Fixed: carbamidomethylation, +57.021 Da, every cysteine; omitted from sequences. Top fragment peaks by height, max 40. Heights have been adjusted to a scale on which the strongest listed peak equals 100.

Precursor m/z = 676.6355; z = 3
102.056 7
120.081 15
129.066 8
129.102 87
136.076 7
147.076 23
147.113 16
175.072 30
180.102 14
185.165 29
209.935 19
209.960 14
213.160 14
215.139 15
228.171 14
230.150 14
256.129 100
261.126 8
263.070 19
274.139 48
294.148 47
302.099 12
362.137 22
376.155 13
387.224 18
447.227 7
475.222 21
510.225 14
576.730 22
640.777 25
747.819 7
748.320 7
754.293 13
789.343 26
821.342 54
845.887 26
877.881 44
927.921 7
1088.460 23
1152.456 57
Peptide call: SSVLM(ox)DVKPWDDETDM(ox)K (0.99)
Elemental formula: C85H134N20O33S2
Precursor mass error: -0.8 ppm
Matched intensity: 89%
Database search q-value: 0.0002
Matched peaks: 102.056 (immonium E); 129.102 (y1-H2O); 147.076 (a2); 147.113 (y1); 175.072 (b2); 185.165 (internal-VL-CO); 213.160 (internal-VL); 228.171 (internal-VK); 230.150 (y2-CH4SO); 256.129 (b3-H2O); 261.126 (internal-LM(ox)); 263.070 (internal-M(ox)D); 274.139 (b3); 294.148 (y2); 362.137 (internal-M(ox)DV); 376.155 (internal-LM(ox)D); 387.224 (b4); 447.227 (internal-SVLM(ox)); 475.222 (internal-VLM(ox)D); 510.225 (y4); 576.730 (y9++); 640.777 (y10++); 747.819 (y12++); 748.320 (y12++ 13C); 754.293 (y6); 789.343 (y13-CH4SO++); 821.342 (y13++); 845.887 (y14-CH4SO++); 877.881 (y14++); 1088.460 (y9-CH4SO); 1152.456 (y9)

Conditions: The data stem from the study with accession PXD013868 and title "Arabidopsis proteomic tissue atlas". Sample source (organism): Arabidopsis thaliana. Experimental condition: strain: Columbia-0; genotype: wild type. The proteins had been digested by trypsin. Which instrument and fragmentation? Q Exactive HF and HCD.